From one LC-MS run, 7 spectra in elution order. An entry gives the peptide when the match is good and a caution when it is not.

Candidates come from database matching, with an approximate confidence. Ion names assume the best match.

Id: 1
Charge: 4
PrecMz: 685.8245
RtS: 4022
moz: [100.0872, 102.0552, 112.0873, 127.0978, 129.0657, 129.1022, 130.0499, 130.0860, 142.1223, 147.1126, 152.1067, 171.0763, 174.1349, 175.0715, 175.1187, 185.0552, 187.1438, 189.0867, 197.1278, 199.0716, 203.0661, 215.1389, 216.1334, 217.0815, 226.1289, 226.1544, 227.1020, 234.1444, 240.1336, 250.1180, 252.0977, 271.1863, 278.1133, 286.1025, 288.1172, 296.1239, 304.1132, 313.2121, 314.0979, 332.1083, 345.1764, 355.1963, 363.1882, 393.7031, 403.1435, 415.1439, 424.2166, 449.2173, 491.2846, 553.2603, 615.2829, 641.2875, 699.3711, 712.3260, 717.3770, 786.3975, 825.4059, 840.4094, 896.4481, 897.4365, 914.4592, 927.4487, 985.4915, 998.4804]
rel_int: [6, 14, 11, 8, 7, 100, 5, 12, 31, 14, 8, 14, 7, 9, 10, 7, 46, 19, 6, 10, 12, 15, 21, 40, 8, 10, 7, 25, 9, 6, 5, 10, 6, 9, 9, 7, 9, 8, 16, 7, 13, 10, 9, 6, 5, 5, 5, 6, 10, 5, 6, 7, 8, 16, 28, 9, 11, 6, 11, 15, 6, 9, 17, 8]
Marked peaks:
y1	147.1126
y2	234.1444
y3	363.1882
y4	491.2846
y6	717.3770
b2	215.1389
y1-H2O	129.1022
y1-NH3	130.0860
y2-H2O	216.1334
y3-H2O	345.1764
y6-H2O	699.3711
y7-H3PO4	786.3975
y7-H3PO4++	393.7031
y8-H3PO4	914.4592
y9-H3PO4	985.4915
b2-H2O	197.1278
a2	187.1438
int TDS-H2O	286.1025
int SEA	288.1172
int TDS	304.1132
int DSE-H2O	314.0979
int DSE	332.1083
int PEK	355.1963
int DSEA	403.1435
int PKDGQD	641.2875
imm. E	102.0552
Proposed peptides:
1) ITDSEASKPKDGQDAIAQS(+79.97)PEKESK with an M+1 precursor 90%
Modifications: phosphorylation on S19 | Monoisotopic mass: 2738.2648 Da | Organism: Homo sapiens

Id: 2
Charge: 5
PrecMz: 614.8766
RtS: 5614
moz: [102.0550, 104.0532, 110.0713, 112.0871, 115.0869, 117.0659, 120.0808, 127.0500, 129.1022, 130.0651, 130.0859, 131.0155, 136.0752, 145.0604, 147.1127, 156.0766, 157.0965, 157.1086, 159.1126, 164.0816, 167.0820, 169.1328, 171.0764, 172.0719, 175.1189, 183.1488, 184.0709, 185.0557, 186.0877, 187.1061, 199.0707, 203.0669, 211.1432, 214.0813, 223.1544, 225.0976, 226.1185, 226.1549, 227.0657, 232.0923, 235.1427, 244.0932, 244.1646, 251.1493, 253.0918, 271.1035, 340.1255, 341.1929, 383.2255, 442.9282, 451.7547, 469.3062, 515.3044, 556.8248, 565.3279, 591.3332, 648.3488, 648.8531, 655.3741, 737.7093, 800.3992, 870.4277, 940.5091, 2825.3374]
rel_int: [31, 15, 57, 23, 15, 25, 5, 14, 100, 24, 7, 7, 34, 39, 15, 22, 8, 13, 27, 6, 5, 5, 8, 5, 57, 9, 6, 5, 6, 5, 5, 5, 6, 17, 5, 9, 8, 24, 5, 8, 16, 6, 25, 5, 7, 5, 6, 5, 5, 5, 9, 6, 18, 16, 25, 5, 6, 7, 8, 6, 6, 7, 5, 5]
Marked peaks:
y1	175.1189
y4	515.3044
y6++	383.2255
y7++	451.7547
y9++	556.8248
b2	145.0604
b3	232.0923
y1-H2O	157.1086
y10-H3PO4++	591.3332
b2-H2O	127.0500
b3-H2O	214.0813
b4-H2O	271.1035
a2	117.0659
int PSR	341.1929
imm. H	110.0713
imm. R-NH3	112.0871
imm. Y	136.0752
Proposed peptides:
1) SGSGSVGNGSSRYS(+79.97)PSQNS(+79.97)PIHHIPSRR with an M+2 precursor 35%
2) SGSGSVGNGSS(+79.97)RYSPSQNS(+79.97)PIHHIPSRR with an M+2 precursor 10%
3) SGSGSVGNGSSRYSPS(+79.97)QNS(+79.97)PIHHIPSRR with an M+2 precursor 10%
4) SGSGSVGNGS(+79.97)SRYSPSQNS(+79.97)PIHHIPSRR with an M+2 precursor 10%
Same sequence; the site is what is uncertain.

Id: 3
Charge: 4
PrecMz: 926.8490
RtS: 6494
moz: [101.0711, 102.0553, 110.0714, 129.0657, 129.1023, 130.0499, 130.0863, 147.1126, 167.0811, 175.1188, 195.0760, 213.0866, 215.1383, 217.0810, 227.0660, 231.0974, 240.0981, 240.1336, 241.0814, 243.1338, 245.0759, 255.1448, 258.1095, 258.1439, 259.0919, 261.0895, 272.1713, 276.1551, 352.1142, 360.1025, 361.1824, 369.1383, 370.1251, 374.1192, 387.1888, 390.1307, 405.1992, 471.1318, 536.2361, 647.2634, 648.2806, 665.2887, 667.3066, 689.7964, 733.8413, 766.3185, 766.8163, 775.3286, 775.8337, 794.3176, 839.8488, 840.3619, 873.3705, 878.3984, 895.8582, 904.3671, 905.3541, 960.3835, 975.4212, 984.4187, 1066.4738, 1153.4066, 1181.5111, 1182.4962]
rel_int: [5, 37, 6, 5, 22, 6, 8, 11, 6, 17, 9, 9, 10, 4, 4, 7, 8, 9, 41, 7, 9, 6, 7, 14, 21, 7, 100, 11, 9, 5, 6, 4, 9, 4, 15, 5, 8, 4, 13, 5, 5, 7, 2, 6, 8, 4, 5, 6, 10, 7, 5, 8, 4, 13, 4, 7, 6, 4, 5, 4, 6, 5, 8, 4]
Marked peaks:
y1	147.1126
y2	276.1551
y3	405.1992
y4	536.2361
y5	665.2887
y6	794.3176
y9	1153.4066
b2	243.1338
b6	667.3066
b9	1066.4738
b11++	648.2806
y1-H2O	129.1023
y1-NH3	130.0863
y2-H2O	258.1439
y3-H2O	387.1888
y5-H2O	647.2634
y7-H2O	905.3541
b12-H3PO4++	689.7964
b14-H3PO4++	775.3286
b15-H3PO4++	839.8488
b16-H3PO4++	904.3671
a2	215.1383
int EDD	360.1025
int EED	374.1192
int EEM	390.1307
imm. Q	101.0711
imm. E	102.0553
imm. H	110.0714
b14-H3PO4++ 13C	775.8337
Proposed peptides:
1) LEGTEHRQDNDT(+79.97)GNEEQEEEEDDEEEMEEK with an M+2 precursor 95%
Modifications: phosphorylation on T12 | Monoisotopic mass: 3701.3592 Da | Organism: Homo sapiens

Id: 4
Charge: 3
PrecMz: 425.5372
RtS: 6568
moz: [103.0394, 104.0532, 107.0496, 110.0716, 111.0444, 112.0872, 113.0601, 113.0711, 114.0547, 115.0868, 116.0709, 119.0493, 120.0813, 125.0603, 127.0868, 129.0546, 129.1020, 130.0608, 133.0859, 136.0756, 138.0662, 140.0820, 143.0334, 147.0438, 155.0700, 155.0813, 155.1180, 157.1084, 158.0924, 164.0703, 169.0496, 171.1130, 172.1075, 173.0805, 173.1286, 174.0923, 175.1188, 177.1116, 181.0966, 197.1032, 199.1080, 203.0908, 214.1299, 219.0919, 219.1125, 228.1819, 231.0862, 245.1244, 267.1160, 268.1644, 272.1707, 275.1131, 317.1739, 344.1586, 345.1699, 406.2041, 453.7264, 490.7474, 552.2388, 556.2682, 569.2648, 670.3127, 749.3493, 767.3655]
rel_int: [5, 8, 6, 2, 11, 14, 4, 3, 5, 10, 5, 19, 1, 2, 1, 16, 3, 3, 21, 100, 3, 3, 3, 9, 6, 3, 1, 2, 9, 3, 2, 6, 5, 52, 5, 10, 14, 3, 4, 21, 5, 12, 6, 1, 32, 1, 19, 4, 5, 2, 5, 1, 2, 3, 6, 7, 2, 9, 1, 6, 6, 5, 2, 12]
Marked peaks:
y1	175.1188
y4	406.2041
y5	569.2648
y6	670.3127
y7	767.3655
y9++	490.7474
y10++	556.2682
y1-H2O	157.1084
y1-NH3	158.0924
y2-NH3	245.1244
y5-NH3	552.2388
y7-H2O	749.3493
y8-NH3++	453.7264
a2	267.1160
int MGR	345.1699
imm. M	104.0532
imm. R-NH3	112.0872
imm. Y	136.0756
Proposed peptides:
1) YMGRPTYGSSR 99%
Modifications: none | Monoisotopic mass: 1273.5874 Da | Organism: Homo sapiens

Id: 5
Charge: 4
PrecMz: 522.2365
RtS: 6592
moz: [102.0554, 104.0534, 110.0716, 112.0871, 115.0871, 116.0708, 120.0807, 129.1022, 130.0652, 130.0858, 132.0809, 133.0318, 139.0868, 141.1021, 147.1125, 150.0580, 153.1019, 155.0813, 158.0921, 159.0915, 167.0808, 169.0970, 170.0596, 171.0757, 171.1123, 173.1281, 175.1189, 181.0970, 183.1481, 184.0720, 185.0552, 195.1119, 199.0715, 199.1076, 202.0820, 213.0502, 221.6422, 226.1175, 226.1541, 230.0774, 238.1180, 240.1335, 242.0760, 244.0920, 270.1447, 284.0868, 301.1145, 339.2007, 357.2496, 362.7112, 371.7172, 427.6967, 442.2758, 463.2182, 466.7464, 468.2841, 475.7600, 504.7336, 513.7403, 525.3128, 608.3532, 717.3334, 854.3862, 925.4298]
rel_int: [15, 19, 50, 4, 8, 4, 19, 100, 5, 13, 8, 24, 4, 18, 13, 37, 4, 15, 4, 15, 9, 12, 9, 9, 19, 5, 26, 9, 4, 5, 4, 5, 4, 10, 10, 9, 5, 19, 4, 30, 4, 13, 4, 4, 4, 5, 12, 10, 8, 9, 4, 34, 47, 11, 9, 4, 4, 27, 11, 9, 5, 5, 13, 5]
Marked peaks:
y1	150.0580
b8	854.3862
b8++	427.6967
b9	925.4298
b9++	463.2182
b10++	513.7403
b10-H2O++	504.7336
int GPA	226.1175
int AGD	244.0920
imm. E	102.0554
imm. M	104.0534
imm. H	110.0716
imm. R-NH3	112.0871
Proposed peptides:
1) HYRGPAGDATVAS(+79.97)EKESVM with an M+1 precursor 20%
2) HYRGPAGDATVASEKES(+79.97)VM with an M+1 precursor 15%
3) HYRGPAGDAT(+79.97)VASEKESVM with an M+1 precursor 10%
Same sequence; the site is what is uncertain.

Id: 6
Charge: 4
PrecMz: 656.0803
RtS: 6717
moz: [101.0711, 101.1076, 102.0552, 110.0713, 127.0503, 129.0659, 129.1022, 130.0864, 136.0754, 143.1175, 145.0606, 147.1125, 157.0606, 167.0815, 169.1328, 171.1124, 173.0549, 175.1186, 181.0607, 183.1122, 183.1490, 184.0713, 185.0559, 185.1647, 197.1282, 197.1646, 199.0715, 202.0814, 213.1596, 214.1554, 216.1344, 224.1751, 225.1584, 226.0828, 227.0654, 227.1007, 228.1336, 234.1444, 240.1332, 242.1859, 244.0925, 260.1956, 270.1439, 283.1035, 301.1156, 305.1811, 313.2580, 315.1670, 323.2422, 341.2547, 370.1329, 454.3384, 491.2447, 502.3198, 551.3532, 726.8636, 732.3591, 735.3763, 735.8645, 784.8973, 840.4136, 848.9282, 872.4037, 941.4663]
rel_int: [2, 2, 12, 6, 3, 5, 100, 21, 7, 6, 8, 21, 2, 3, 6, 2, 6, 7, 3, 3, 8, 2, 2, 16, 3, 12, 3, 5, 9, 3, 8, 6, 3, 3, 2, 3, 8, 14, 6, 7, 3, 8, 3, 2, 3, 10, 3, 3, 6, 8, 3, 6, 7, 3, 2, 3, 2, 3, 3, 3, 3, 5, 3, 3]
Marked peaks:
y1	147.1125
y2	234.1444
y3	305.1811
y5	491.2447
b2	242.1859
b3	341.2547
b4	454.3384
y1-H2O	129.1022
y1-NH3	130.0864
y2-H2O	216.1344
y10-H3PO4	941.4663
y14-H3PO4++	735.3763
y15-H3PO4++	784.8973
y17-H3PO4++	848.9282
b2-H2O	224.1751
b2-NH3	225.1584
b3-H2O	323.2422
b5-NH3	551.3532
a1	101.1076
a3	313.2580
int GAV	228.1336
int NGE-H2O	283.1035
int NGE	301.1156
int INS	315.1670
imm. E	102.0552
Proposed peptides:
1) KLVINSGNGAVEDRKPS(+79.97)GLNGEASK with an M+1 precursor 70%
2) KLVINS(+79.97)GN(+0.98)GAVEDRKPSGLNGEASK 15%
Organism: Homo sapiens

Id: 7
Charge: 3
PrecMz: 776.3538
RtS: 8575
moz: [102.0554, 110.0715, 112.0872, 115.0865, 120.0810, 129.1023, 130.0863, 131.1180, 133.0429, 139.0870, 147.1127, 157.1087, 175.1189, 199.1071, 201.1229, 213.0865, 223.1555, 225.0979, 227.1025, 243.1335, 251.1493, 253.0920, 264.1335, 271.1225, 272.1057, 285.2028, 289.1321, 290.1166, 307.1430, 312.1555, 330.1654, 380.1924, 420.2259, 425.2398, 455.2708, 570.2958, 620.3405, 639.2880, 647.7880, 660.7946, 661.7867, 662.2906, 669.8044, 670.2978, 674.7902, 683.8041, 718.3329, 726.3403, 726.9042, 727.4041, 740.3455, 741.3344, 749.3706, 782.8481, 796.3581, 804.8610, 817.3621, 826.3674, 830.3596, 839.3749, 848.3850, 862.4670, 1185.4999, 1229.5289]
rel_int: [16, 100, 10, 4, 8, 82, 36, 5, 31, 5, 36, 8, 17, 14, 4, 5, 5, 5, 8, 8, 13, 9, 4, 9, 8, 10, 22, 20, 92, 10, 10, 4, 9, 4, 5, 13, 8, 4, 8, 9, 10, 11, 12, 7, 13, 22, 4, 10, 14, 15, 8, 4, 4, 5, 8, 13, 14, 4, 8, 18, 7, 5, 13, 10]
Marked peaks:
y1	147.1127
y2	307.1430
y3	420.2259
y5	620.3405
y7	862.4670
b2	285.2028
y1-H2O	129.1023
y1-NH3	130.0863
y2-H2O	289.1321
y2-NH3	290.1166
b4-H3PO4	455.2708
b5-H3PO4	570.2958
b11-H3PO4	1229.5289
b12-H3PO4++	683.8041
b13-H3PO4++	740.3455
b14-H3PO4++	804.8610
b15-H3PO4++	848.3850
int SL	201.1229
int HL-CO	223.1555
int DH-CO	225.0979
int LE	243.1335
int HL	251.1493
int DH	253.0920
int LES-H2O	312.1555
int LES	330.1654
int HLE	380.1924
imm. E	102.0554
imm. H	110.0715
imm. R-NH3	112.0872
imm. C(cam)	133.0429
Proposed peptides:
1) RKTS(+79.97)DANETEDHLESLIC(+57.02)K with an M+1 precursor 55%
2) RKT(+79.97)SDANETEDHLESLIC(+57.02)K with an M+1 precursor 30%
3) RKTSDANET(+79.97)EDHLESLIC(+57.02)K with an M+1 precursor 10%
Same sequence; the site is what is uncertain.
Organism: Homo sapiens

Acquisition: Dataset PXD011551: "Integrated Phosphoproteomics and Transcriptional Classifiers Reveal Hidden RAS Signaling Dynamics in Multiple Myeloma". Source species: Homo sapiens. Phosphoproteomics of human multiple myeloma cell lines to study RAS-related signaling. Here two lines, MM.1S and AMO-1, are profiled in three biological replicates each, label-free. Sample details: health: multiple myeloma; strain: MM.1S; extract: phosphopeptide enrichment (Fe3+-IMAC). The protease used was trypsin. MS2 spectra: HCD, acquired on Q Exactive Plus.